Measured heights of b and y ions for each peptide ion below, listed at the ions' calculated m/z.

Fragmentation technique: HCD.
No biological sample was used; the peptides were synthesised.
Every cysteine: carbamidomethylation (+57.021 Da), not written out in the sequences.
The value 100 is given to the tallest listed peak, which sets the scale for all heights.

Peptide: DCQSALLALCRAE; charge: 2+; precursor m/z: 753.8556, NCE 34
mz:148.060 int:13 = y1
mz:219.098 int:2 = y2
mz:276.065 int:50 = b2
mz:375.199 int:17 = y3
mz:404.123 int:22 = b3
mz:491.155 int:10 = b4
mz:535.229 int:43 = y4
mz:562.193 int:10 = b5
mz:616.327 int:1 = y11++
mz:648.313 int:50 = y5
mz:675.277 int:10 = b6
mz:719.350 int:100 = y6
mz:788.361 int:4 = b7
mz:832.435 int:76 = y7
mz:859.398 int:3 = b8
mz:945.519 int:48 = y8
mz:1016.556 int:27 = y9
mz:1103.588 int:39 = y10
mz:1231.646 int:11 = y11

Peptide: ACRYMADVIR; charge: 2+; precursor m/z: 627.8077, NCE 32
mz:175.119 int:63 = y1
mz:232.075 int:11 = b2
mz:288.203 int:6 = y2
mz:387.271 int:73 = y3
mz:388.176 int:8 = b3
mz:434.676 int:8 = b7++
mz:484.210 int:4 = b8++
mz:502.298 int:5 = y4
mz:512.274 int:9 = y8++
mz:573.336 int:12 = y5
mz:704.376 int:16 = y6
mz:867.439 int:40 = y7
mz:868.344 int:100 = b7
mz:967.412 int:35 = b8
mz:1080.496 int:21 = b9

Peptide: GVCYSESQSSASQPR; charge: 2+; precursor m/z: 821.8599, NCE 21
mz:157.097 int:3 = b2
mz:272.172 int:100 = y2
mz:317.128 int:48 = b3
mz:400.230 int:29 = y3
mz:480.191 int:12 = b4
mz:487.262 int:30 = y4
mz:558.299 int:22 = y5
mz:567.223 int:12 = b5
mz:645.331 int:27 = y6
mz:696.266 int:14 = b6
mz:732.363 int:51 = y7
mz:743.815 int:88 = y13++
mz:783.298 int:10 = b7
mz:860.422 int:29 = y8
mz:911.356 int:16 = b8
mz:947.454 int:55 = y9
mz:998.388 int:12 = b9
mz:1076.497 int:31 = y10
mz:1085.420 int:8 = b10
mz:1156.458 int:13 = b11
mz:1163.529 int:55 = y11
mz:1243.490 int:10 = b12
mz:1326.592 int:30 = y12
mz:1371.548 int:42 = b13
mz:1486.623 int:6 = y13

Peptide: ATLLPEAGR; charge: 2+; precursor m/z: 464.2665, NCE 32
mz:173.092 int:6 = b2
mz:175.119 int:2 = y1
mz:232.140 int:1 = y2
mz:265.140 int:17 = y5++
mz:286.176 int:8 = b3
mz:303.178 int:9 = y3
mz:321.682 int:2 = y6++
mz:399.260 int:1 = b4
mz:432.220 int:3 = y4
mz:529.273 int:100 = y5
mz:642.357 int:17 = y6
mz:755.441 int:13 = y7
mz:856.489 int:1 = y8

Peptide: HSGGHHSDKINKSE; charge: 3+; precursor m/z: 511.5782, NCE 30
mz:148.060 int:21 = y1
mz:225.098 int:63 = b2
mz:235.092 int:56 = y2
mz:307.133 int:60 = b6++
mz:339.141 int:11 = b4
mz:350.649 int:30 = b7++
mz:363.187 int:19 = y3
mz:408.163 int:31 = b8++
mz:460.738 int:20 = y8++
mz:472.210 int:8 = b9++
mz:476.200 int:100 = b5
mz:477.230 int:22 = y4
mz:528.752 int:20 = b10++
mz:529.267 int:71 = y9++
mz:585.774 int:23 = b11++
mz:590.314 int:12 = y5
mz:597.797 int:6 = y10++
mz:613.259 int:9 = b6
mz:649.821 int:27 = b12++
mz:654.818 int:42 = y12++
mz:698.334 int:98 = y13++
mz:920.468 int:43 = y8

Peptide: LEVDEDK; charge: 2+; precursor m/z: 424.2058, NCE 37
mz:147.113 int:100 = y1
mz:243.134 int:41 = b2
mz:262.140 int:82 = y2
mz:342.202 int:4 = b3
mz:391.182 int:26 = y3
mz:506.209 int:53 = y4
mz:605.278 int:45 = y5
mz:734.320 int:21 = y6

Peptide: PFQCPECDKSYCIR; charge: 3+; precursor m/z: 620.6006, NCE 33
mz:175.119 int:12 = y1
mz:245.128 int:35 = b2
mz:288.203 int:5 = y2
mz:306.152 int:1 = y4++
mz:373.187 int:24 = b3
mz:413.716 int:6 = y6++
mz:448.234 int:13 = y3
mz:471.229 int:2 = y7++
mz:533.218 int:21 = b4
mz:551.244 int:20 = y8++
mz:611.297 int:23 = y4
mz:615.766 int:11 = y9++
mz:625.252 int:1 = b10++
mz:630.270 int:7 = b5
mz:664.292 int:100 = y10++
mz:698.329 int:57 = y5
mz:706.784 int:1 = b11++
mz:744.307 int:74 = y11++
mz:759.313 int:4 = b6
mz:808.337 int:19 = y12++
mz:826.424 int:26 = y6
mz:881.871 int:38 = y13++
mz:919.344 int:1 = b7
mz:941.451 int:16 = y7
mz:1034.371 int:3 = b8
mz:1101.482 int:18 = y8
mz:1230.524 int:6 = y9
mz:1327.577 int:44 = y10
mz:1487.608 int:6 = y11

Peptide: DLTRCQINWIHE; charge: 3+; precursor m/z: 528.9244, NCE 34
mz:148.060 int:14 = y1
mz:229.118 int:22 = b2
mz:243.637 int:1 = b4++
mz:285.119 int:100 = y2
mz:292.645 int:1 = y4++
mz:330.166 int:3 = b3
mz:349.666 int:1 = y5++
mz:387.682 int:6 = b6++
mz:398.203 int:17 = y3
mz:406.208 int:1 = y6++
mz:444.224 int:2 = b7++
mz:486.267 int:4 = b4
mz:501.245 int:1 = b8++
mz:550.253 int:1 = y8++
mz:584.283 int:9 = y4
mz:594.285 int:1 = b9++
mz:628.304 int:5 = y9++
mz:646.298 int:4 = b5
mz:678.828 int:32 = y10++
mz:698.326 int:19 = y5
mz:735.370 int:1 = y11++
mz:774.356 int:20 = b6
mz:811.410 int:3 = y6
mz:887.440 int:3 = b7
mz:939.468 int:1 = y7
mz:1001.483 int:2 = b8

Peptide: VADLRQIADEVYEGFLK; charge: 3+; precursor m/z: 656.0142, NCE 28
mz:147.113 int:65 = y1
mz:171.113 int:39 = b2
mz:260.197 int:18 = y2
mz:286.140 int:14 = b3
mz:342.195 int:13 = b6++
mz:378.700 int:14 = y6++
mz:464.287 int:33 = y4
mz:491.769 int:22 = b9++
mz:556.291 int:21 = b10++
mz:593.329 int:32 = y5
mz:683.383 int:16 = b6
mz:756.393 int:100 = y6
mz:784.409 int:26 = y13++
mz:796.468 int:25 = b7
mz:840.951 int:35 = y14++
mz:853.923 int:16 = b15++
mz:855.461 int:44 = y7
mz:867.505 int:32 = b8
mz:898.465 int:98 = y15++
mz:933.983 int:54 = y16++
mz:982.532 int:32 = b9
mz:984.504 int:20 = y8
mz:1099.531 int:43 = y9
mz:1111.574 int:66 = b10
mz:1170.568 int:21 = y10

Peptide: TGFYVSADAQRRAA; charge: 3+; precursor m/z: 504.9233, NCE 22
mz:159.076 int:12 = b2
mz:161.092 int:1 = y2
mz:306.145 int:18 = b3
mz:336.699 int:4 = y6++
mz:394.212 int:1 = y7++
mz:429.731 int:3 = y8++
mz:469.208 int:5 = b4
mz:473.247 int:30 = y9++
mz:522.781 int:57 = y10++
mz:568.277 int:2 = b5
mz:604.313 int:100 = y11++
mz:677.847 int:47 = y12++
mz:706.357 int:24 = y13++

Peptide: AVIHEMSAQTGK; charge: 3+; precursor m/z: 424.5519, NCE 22
mz:147.113 int:1 = y1
mz:171.113 int:12 = b2
mz:204.134 int:3 = y2
mz:217.124 int:1 = y4++
mz:252.642 int:1 = y5++
mz:275.653 int:1 = b5++
mz:284.197 int:1 = b3
mz:296.158 int:1 = y6++
mz:305.182 int:7 = y3
mz:341.173 int:1 = b6++
mz:361.679 int:1 = y7++
mz:384.689 int:1 = b7++
mz:420.208 int:1 = b8++
mz:421.256 int:1 = b4
mz:433.241 int:5 = y4
mz:484.237 int:1 = b9++
mz:494.729 int:29 = y9++
mz:504.278 int:7 = y5
mz:534.761 int:1 = b10++
mz:550.298 int:4 = b5
mz:551.271 int:100 = y10++
mz:591.310 int:12 = y6
mz:600.806 int:18 = y11++
mz:681.339 int:3 = b6
mz:722.350 int:7 = y7
mz:768.371 int:3 = b7
mz:839.408 int:1 = b8
mz:851.393 int:17 = y8
mz:988.452 int:1 = y9

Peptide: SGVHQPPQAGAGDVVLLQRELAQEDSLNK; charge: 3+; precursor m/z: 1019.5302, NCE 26
mz:147.113 int:3 = y1
mz:244.129 int:2 = b3
mz:261.156 int:6 = y2
mz:374.240 int:2 = y3
mz:381.188 int:23 = b4
mz:461.272 int:9 = y4
mz:509.247 int:90 = b5
mz:576.299 int:3 = y5
mz:601.781 int:1 = b13++
mz:606.299 int:3 = b6
mz:651.315 int:2 = b14++
mz:700.849 int:2 = b15++
mz:705.341 int:2 = y6
mz:757.392 int:1 = b16++
mz:831.411 int:1 = b8
mz:833.400 int:1 = y7
mz:878.484 int:1 = y15++
mz:902.448 int:2 = b9
mz:904.437 int:2 = y8
mz:928.018 int:3 = y16++
mz:1020.535 int:100 = b20++
mz:1049.561 int:1 = y19++
mz:1077.077 int:2 = b21++
mz:1078.071 int:5 = y20++
mz:1112.595 int:2 = b22++
mz:1113.590 int:3 = y21++
mz:1176.625 int:2 = b23++
mz:1177.619 int:2 = y22++
mz:1202.555 int:3 = b13
mz:1226.146 int:6 = y23++
mz:1241.146 int:2 = b24++
mz:1274.672 int:84 = y24++
mz:1298.659 int:5 = b25++
mz:1338.701 int:3 = y25++
mz:1342.175 int:2 = b26++
mz:1398.717 int:2 = b27++
mz:1455.739 int:2 = b28++